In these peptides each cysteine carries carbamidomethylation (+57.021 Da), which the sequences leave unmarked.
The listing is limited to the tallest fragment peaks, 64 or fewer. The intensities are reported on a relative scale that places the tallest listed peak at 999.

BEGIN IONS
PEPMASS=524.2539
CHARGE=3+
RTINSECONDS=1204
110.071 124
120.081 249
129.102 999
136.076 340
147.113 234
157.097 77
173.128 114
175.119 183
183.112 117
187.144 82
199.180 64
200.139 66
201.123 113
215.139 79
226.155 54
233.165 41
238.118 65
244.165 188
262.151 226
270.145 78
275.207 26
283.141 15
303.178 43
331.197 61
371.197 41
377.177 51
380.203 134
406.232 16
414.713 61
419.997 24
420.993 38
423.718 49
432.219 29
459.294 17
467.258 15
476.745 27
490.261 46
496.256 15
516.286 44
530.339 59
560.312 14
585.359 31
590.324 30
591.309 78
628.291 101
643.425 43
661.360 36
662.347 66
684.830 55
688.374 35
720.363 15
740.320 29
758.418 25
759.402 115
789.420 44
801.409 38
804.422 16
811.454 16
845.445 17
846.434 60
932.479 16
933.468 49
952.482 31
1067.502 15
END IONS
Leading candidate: TTLGMDYTQKEQR [99%]
Theoretical neutral mass: 1569.7457 Da
Explained intensity: 17%
Bonds covered: 10 of 12
What each peak is: {"immonium Y": 136.076, "y1+": 175.119, "y2+": 303.178, "y3+": 432.219, "y7++": 476.745, "y4+": 560.312, "y10++": 628.291, "y11++": 684.830, "y5+": 688.374, "y6+": 789.420, "y7+": 952.482, "y8+": 1067.502}

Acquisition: Proteins were digested with trypsin. Source instrument: Q Exactive HF.